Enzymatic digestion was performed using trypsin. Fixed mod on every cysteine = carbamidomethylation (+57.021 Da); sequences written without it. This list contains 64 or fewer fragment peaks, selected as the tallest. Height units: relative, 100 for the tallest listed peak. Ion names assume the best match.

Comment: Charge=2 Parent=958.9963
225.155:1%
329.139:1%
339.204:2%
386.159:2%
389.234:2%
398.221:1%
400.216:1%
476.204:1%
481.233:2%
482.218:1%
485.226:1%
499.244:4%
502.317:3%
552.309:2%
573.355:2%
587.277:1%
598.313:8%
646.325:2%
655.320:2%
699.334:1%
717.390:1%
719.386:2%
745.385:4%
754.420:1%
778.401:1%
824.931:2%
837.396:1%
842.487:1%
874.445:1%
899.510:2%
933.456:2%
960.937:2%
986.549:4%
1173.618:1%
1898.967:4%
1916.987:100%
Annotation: 389.234 -> y3 +LEK, 502.317 -> y4 +L, 573.355 -> y5 +A, 842.487 -> y8 +PAT, 899.510 -> y9 +G, 986.549 -> y10 +S, 499.244 -> b5, 598.313 -> b6 +V, 745.385 -> b7 +F, 481.233 -> b5-18, 482.218 -> b5-17, 717.390 -> a7, 1916.987 -> parent
Peptide call: IGVNDVFGESGPATALLEK
Assignment confidence: 99%
PTMs: none | Calculated mass: 1915.9891 Da | Error: -5.8 ppm | Backbone bonds with an ion: 9 of 18 | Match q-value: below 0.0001 | Measured neutral mass: 1915.978 Da | Order not shown by the fragments: I1-D5, G8-E9, P12-T14, L17-K19